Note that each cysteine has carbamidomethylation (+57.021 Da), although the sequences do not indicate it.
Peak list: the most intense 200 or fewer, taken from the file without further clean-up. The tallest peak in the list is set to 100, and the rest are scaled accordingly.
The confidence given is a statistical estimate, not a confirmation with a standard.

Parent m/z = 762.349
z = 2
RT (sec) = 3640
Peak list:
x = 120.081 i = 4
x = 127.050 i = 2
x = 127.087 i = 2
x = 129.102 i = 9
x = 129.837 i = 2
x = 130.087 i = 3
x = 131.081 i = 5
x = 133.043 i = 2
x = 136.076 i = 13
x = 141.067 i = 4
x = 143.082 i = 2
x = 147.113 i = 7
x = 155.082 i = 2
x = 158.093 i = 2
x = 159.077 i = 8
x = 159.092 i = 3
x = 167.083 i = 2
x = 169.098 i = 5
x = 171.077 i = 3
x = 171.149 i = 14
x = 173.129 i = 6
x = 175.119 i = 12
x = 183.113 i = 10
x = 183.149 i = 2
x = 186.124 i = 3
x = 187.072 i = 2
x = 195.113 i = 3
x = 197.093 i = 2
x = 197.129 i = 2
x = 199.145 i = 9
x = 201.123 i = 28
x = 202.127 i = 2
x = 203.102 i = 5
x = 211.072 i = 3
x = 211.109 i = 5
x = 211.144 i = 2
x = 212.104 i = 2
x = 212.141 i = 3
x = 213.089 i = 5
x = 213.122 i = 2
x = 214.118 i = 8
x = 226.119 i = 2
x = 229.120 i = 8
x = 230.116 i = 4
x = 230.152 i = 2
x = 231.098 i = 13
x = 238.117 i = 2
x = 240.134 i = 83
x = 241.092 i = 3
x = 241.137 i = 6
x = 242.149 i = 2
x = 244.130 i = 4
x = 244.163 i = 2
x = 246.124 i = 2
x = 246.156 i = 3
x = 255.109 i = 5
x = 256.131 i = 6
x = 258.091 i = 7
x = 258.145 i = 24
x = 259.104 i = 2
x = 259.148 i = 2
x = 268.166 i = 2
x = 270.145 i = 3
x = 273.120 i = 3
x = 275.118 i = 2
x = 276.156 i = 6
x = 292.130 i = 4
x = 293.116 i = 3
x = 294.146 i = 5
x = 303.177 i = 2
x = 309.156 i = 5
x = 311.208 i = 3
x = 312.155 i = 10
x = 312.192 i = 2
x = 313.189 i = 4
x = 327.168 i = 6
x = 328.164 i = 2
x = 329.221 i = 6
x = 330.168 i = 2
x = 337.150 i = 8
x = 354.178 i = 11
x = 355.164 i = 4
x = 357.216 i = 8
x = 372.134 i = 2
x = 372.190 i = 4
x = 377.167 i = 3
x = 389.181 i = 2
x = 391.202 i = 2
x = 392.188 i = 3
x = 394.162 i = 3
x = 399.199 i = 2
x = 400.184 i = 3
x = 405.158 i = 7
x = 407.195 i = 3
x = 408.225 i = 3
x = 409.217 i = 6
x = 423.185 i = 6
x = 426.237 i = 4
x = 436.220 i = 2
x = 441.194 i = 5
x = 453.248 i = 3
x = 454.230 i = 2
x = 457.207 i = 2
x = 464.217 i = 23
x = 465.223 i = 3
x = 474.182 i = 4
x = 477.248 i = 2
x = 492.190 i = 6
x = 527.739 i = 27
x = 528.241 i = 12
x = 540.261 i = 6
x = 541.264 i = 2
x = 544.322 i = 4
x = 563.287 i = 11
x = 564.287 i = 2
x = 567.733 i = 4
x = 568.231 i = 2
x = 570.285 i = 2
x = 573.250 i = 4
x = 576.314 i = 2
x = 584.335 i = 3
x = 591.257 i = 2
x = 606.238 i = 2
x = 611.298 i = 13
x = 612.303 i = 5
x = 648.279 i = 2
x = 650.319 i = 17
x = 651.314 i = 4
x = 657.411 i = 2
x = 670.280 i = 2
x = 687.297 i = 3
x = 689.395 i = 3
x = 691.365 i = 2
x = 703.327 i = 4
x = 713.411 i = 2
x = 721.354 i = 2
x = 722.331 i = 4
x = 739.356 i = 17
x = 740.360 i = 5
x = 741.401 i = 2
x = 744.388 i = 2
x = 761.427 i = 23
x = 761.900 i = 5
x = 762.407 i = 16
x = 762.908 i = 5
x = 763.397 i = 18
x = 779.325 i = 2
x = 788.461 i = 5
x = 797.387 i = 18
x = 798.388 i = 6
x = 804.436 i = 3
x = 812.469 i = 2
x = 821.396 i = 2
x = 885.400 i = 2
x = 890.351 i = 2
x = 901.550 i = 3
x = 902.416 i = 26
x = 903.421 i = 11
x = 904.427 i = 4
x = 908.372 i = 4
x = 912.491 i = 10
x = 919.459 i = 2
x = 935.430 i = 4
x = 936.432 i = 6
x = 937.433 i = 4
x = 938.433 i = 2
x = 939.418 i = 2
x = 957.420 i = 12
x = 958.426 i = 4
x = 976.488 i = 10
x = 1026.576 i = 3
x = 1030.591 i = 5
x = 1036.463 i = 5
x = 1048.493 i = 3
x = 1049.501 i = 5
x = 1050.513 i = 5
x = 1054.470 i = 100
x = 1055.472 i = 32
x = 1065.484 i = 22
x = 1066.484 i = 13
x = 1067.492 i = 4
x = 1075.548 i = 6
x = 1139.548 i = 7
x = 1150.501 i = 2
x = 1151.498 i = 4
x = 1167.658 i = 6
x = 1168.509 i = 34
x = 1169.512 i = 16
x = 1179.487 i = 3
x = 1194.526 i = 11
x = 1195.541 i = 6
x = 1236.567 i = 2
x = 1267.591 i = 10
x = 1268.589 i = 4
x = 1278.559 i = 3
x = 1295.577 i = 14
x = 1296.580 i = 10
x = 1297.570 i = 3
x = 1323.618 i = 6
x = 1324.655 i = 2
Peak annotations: 175.119 is y1+ +R, 246.156 is y2+ +A, 409.217 is y3+ +Y, 540.261 is y4+ +M, 611.298 is y5+ +A, 739.356 is y6+ +Q, 902.416 is y7+ +Y, 1065.484 is y8+ +Y, 1194.526 is y9+ +E, 1295.577 is y10+ +T, 229.120 is b2+ +EV, 330.168 is b3+ +T, 158.093 is y1-NH3+, 392.188 is y3-NH3+, 722.331 is y6-NH3+, 885.400 is y7-NH3+, 211.109 is b2-H2O+, 312.155 is b3-H2O+, 441.194 is b4-H2O+, 201.123 is a2+, 394.162 is TEY internal, 136.076 is Imm-Y, 202.127 is a2+ isotope, 541.264 is y4+ isotope, 612.303 is y5+ isotope, 740.360 is y6+ isotope, 903.421 is y7+ isotope, 904.427 is y7+ 2nd isotope, 1066.484 is y8+ isotope, 1067.492 is y8+ 2nd isotope, 1296.580 is y10+ isotope
ID: EVTEYYQAMYAR
Reliability: very high
Formula: C68H98N16O22S | Share of listed intensity explained: 20% | Cleavages seen: 10 of 11 | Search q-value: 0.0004 | Residues the ladder does not order: E1-V2

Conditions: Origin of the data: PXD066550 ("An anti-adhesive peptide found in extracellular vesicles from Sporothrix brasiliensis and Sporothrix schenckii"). The sample under study is from Sporothrix sp. Protease used: trypsin. The instrument in this experiment was Orbitrap Exploris 480; ions were fragmented by HCD.